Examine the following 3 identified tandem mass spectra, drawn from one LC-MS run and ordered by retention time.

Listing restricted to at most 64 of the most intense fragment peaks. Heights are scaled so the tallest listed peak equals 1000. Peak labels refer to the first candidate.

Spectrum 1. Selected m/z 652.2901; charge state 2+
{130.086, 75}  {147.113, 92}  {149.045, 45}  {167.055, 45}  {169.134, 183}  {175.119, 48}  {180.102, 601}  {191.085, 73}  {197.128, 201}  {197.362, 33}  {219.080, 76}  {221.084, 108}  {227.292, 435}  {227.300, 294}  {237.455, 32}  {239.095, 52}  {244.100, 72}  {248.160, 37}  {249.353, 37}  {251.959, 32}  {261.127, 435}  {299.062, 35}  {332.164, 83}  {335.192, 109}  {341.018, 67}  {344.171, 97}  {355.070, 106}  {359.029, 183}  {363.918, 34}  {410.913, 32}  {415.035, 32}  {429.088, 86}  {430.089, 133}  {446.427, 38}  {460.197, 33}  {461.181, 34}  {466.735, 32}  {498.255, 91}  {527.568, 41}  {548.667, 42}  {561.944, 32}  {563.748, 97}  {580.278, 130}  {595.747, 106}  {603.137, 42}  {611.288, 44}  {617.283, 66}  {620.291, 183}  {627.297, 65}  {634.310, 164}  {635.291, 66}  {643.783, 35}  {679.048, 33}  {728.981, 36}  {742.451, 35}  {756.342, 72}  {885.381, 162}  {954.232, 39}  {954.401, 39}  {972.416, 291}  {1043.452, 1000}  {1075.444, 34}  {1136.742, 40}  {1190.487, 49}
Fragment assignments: 1043.452 = y9, 261.127 = b2, 972.416 = y8, 197.128 = b2-CH4SO, 620.291 = parent-CH4SO 2+, 885.381 = y7, 335.192 = y3, 595.747 = y10 2+, 563.748 = y10-CH4SO 2+, 147.113 = y1, 498.255 = y4, 332.164 = b3, 130.086 = y1-NH3, 756.342 = y6, 627.297 = y5, 1190.487 = y10, 954.401 = y8-H2O, 248.160 = y2
Peptide: LM(+15.99)ASEEEYSTK
Conf.: near certain
Matched intensity: 44%; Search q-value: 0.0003; Precursor neutral mass: 1302.566 Da

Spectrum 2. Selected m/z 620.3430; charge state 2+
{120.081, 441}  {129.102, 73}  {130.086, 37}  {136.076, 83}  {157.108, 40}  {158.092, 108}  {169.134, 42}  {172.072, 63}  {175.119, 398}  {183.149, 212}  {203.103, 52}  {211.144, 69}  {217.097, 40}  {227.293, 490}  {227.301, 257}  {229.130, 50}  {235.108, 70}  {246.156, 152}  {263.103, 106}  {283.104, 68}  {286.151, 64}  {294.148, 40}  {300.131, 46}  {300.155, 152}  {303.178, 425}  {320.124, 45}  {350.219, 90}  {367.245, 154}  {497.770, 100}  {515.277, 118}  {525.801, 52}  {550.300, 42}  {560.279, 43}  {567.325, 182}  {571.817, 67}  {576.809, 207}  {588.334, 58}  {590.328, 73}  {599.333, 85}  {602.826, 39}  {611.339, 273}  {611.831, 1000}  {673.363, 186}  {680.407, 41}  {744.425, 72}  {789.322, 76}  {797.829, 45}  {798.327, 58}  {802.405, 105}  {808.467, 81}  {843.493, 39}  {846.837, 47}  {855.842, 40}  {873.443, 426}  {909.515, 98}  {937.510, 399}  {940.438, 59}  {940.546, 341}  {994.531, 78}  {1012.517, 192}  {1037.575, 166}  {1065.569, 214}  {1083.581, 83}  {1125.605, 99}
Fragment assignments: 611.831 = parent-NH3 2+, 873.443 = y8, 303.178 = y3, 937.510 = b8, 175.119 = y1, 611.339 = parent-H2O 2+, 1065.569 = b10, 183.149 = a2, 1012.517 = y9-NH3, 673.363 = y6, 567.325 = b5, 1037.575 = a10, 367.245 = b3, 246.156 = y2, 515.277 = y9 2+, 158.092 = y1-NH3, 802.405 = y7, 497.770 = b9 2+, 1125.605 = y10-NH3, 909.515 = a8, 350.219 = b3-NH3, 808.467 = b7, 994.531 = b9, 211.144 = b2, 571.817 = y10 2+, 286.151 = y3-NH3, 229.130 = y2-NH3, 560.279 = y5, 550.300 = b5-NH3, 680.407 = b6, 157.108 = y1-H2O
Peptide: PLRAELQEGAR
Conf.: near certain
Matched intensity: 62%; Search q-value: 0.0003; From protein: Apolipoprotein A-I (APOA1, P02647); Precursor neutral mass: 1238.671 Da

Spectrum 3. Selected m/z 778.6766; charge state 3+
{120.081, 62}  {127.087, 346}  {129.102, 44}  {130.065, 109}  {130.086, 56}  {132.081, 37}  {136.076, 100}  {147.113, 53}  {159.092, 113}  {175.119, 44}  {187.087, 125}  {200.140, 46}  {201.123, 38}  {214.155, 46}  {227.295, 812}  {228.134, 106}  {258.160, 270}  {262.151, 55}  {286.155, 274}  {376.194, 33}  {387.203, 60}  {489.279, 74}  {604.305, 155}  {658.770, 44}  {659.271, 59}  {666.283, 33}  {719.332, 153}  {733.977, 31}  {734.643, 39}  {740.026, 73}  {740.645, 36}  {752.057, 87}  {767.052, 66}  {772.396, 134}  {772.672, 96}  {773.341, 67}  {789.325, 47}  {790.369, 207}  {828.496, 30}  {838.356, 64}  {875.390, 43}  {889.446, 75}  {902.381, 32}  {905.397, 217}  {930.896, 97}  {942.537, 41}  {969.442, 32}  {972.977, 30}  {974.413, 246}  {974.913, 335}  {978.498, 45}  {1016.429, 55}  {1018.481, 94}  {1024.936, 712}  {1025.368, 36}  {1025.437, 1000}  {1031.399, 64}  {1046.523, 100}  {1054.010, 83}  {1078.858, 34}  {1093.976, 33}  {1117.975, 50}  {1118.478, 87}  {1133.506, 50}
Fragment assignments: 1025.437 = y18 2+ 13C, 1024.936 = y18 2+, 974.913 = y17 2+ 13C, 286.155 = b2, 258.160 = a2, 974.413 = y17 2+, 905.397 = y8, 790.369 = y7, 604.305 = y5, 719.332 = y6, 159.092 = immonium W, 228.134 = internal-QV, 136.076 = immonium Y, 930.896 = y16 2+, 772.672 = parent-H2O 3+, 1018.481 = y9, 1118.478 = y19 2+ 13C, 489.279 = y4, 773.341 = y7-NH3, 838.356 = y14 2+, 387.203 = b3, 262.151 = y2, 1016.429 = y18-NH3 2+, 1133.506 = y10, 1117.975 = y19 2+, 200.140 = internal-QV-CO, 175.119 = y1, 376.194 = y3, 902.381 = y15 2+
Peptide: VWTSGQVEEYDLDADDINSR with a sodium ion in place of a proton (+21.982 Da); the site is not settled
Conf.: very likely
From protein: Aquaporin-1 (AQP1, P29972); Precursor neutral mass: 2333.008 Da

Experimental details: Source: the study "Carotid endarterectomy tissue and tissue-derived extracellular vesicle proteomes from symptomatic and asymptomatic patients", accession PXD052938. Organism(s): Homo sapiens. Peptides were generated by digestion with trypsin. Peptides were fragmented with HCD and the spectra were recorded on Orbitrap Exploris 480.